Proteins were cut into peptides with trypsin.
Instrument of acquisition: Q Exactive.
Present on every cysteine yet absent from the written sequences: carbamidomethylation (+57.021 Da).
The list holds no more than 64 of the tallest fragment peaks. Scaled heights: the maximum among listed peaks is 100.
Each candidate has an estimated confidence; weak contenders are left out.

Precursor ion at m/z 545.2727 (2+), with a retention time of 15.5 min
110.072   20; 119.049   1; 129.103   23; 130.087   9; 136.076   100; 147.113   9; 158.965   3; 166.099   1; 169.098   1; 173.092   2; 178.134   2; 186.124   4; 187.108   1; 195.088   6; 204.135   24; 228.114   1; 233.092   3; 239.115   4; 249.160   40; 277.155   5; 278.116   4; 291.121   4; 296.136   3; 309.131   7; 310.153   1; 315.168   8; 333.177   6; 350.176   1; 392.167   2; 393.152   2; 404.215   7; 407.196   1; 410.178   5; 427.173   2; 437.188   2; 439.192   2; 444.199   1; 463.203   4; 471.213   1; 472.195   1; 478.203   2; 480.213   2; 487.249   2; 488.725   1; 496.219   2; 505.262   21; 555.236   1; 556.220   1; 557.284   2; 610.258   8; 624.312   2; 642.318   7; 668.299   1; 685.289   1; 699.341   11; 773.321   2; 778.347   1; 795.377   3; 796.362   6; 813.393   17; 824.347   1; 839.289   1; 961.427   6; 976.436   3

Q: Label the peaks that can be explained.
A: [(147.113, "y1 +K"), (204.135, "y2 +G"), (333.177, "y3 +E"), (404.215, "y4 +A"), (505.262, "y5 +T"), (642.318, "y6 +H"), (699.341, "y7 +G"), (350.176, "y7(2+)"), (813.393, "y8 +N"), (407.196, "y8(2+)"), (976.436, "y9 +Y"), (488.725, "y9(2+)"), (277.155, "b2 +LY"), (129.103, "y1-H2O"), (130.087, "y1-NH3"), (186.124, "y2-H2O"), (187.108, "y2-NH3"), (315.168, "y3-H2O"), (487.249, "y5-H2O"), (624.312, "y6-H2O"), (795.377, "y8-H2O"), (796.362, "y8-NH3"), (480.213, "y9-NH3(2+)"), (249.160, "a2"), (173.092, "int. TA"), (195.088, "int. GH"), (239.115, "int. HT"), (278.116, "int. YN"), (296.136, "int. GHT"), (309.131, "int. NGH"), (310.153, "int. HTA"), (410.178, "int. NGHT"), (439.192, "int. HTAE"), (472.195, "int. YNGH"), (110.072, "immonium H"), (136.076, "immonium Y")]

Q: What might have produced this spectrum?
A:
#1 LYNGHTAEGK	secure

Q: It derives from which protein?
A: Peptidase Do (HMPREF9195_00535, A0AA87NSB3, Treponema medium), residues 157 to 166.

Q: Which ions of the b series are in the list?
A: b2.